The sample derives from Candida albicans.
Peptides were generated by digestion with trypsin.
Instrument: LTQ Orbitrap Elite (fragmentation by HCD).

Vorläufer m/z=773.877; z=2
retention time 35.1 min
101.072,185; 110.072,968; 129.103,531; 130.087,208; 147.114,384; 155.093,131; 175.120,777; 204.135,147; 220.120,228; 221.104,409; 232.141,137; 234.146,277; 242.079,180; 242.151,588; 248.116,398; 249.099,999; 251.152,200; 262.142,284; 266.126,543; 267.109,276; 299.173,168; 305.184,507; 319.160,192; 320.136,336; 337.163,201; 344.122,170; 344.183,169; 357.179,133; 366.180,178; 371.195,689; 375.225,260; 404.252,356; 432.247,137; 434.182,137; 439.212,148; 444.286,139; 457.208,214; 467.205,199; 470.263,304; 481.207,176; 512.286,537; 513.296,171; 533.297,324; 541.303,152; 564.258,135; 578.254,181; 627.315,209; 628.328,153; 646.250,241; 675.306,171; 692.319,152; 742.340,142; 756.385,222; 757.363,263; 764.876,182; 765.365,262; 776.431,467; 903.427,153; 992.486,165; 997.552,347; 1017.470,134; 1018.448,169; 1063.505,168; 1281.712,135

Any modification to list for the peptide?
Yes; deamidation on N9.

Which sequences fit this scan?
QHAFAHIDN(+0.98)HLDK
Confidence: very strong
Competing matches: none

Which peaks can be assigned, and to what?
147.114 = y1 | 262.142 = y2 | 375.225 = y3 | 512.286 = y4 | 627.315 = y5 | 742.340 = y6 | 992.486 = y8 | 266.126 = b2 | 337.163 = b3 | 129.103 = y1-18 | 130.087 = y1-17 | 248.116 = b2-18 | 249.099 = b2-17 | 320.136 = b3-17 | 467.205 = b4-17 | 675.306 = b6-17 | 1017.470 = b9-18 | 1018.448 = b9-17 | 578.254 = b10-17^2 | 101.072 = a1 | 764.876 = p-18^2 | 765.365 = p-17^2 | 251.152 = int. HI | 366.180 = int. HID | 481.207 = int. HIDN(+0.98) | 110.072 = immonium H